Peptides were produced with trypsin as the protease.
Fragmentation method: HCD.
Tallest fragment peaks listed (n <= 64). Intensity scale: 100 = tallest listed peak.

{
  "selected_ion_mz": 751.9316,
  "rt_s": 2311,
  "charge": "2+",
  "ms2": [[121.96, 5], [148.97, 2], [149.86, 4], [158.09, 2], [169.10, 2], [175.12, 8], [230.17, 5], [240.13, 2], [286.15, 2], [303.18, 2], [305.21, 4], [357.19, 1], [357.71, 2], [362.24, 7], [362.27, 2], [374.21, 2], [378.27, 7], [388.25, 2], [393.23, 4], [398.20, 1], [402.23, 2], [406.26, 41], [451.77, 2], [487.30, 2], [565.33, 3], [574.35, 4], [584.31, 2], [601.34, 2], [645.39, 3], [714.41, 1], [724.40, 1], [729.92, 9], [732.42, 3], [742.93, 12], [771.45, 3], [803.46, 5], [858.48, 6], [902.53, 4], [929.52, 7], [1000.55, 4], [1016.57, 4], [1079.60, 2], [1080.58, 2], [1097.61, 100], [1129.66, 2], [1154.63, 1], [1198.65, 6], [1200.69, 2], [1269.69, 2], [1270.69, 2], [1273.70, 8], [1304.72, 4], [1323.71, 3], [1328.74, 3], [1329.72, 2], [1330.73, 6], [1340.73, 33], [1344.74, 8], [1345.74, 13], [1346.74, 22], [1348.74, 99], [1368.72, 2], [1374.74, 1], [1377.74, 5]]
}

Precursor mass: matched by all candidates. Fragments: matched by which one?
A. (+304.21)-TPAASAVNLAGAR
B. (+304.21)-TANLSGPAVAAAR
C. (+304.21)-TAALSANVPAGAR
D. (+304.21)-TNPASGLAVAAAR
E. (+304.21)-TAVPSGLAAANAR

(+304.21)-TPAASAVNLAGAR, candidate A. The number of matched b and y ions is 19 for A, 6 for B, 8 for C, 6 for D and 4 for E.

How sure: 0.99
Marked peaks:
ion	m/z
y1-17	158.09
int(PA)	169.10
y1	175.12
int(PAA)	240.13
y3-17	286.15
y3	303.18
whole tag	305.21
y4-17	357.19
y4	374.21
a1	378.27
int(PAASA)	398.20
b1	406.26
y5	487.30
b3	574.35
y6-17	584.31
y6	601.34
b4	645.39
b5-18	714.41
b5	732.42
prec-18^2+	742.93
y8	771.45
b6	803.46
y9	858.48
b7	902.53
y10	929.52
y11	1000.55
b8	1016.57
y12-18	1079.60
y12-17	1080.58
y12	1097.61
b9	1129.66
b10	1200.69